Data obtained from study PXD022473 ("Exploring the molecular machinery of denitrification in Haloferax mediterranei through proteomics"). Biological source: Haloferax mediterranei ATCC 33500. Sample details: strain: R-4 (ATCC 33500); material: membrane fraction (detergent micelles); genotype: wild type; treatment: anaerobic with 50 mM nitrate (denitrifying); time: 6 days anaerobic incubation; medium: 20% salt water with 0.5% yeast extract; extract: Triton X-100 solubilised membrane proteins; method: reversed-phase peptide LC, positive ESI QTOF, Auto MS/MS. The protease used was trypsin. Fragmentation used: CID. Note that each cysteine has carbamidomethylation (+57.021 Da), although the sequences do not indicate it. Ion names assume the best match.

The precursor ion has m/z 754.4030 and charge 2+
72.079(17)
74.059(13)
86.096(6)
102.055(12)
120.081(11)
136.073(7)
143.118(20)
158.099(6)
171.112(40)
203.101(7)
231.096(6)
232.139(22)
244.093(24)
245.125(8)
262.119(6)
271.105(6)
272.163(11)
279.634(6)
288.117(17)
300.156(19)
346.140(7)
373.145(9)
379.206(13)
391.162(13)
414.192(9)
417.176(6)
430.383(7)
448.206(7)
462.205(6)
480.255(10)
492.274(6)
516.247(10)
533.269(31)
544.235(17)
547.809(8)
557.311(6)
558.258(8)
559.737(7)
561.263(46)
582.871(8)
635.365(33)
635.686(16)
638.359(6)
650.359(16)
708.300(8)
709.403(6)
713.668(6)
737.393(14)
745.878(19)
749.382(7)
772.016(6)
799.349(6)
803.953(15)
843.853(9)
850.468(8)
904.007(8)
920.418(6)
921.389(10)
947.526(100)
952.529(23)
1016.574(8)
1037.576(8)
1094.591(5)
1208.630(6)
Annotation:
232.139  y(2)
379.206  y(3)
480.255  y(4)
650.359  y(6)
737.393  y(7)
850.468  y(8)
947.526  y(9)
1094.591  y(10)
547.809  y(10)++
1208.630  y(11)
171.112  b(2)
300.156  b(3)
414.192  b(4)
561.263  b(5)
544.235  b(5)-NH3
143.118  a(2)
272.163  a(3)
533.269  a(5)
745.878  precursor-NH3++
244.093  EN internal
245.125  FP internal
262.119  NF internal
373.145  ENF-H2O internal
391.162  ENF internal
72.079  imm. V
74.059  imm. T
86.096  imm. L/I
102.055  imm. E
120.081  imm. F
Hits:
1) AVENFPISGITFGR, near certain
Modifications: none | Precursor error: +5.5 ppm | Matched intensity: 63% | Cleavages seen: 10 of 13 | Precursor neutral mass: 1506.791 Da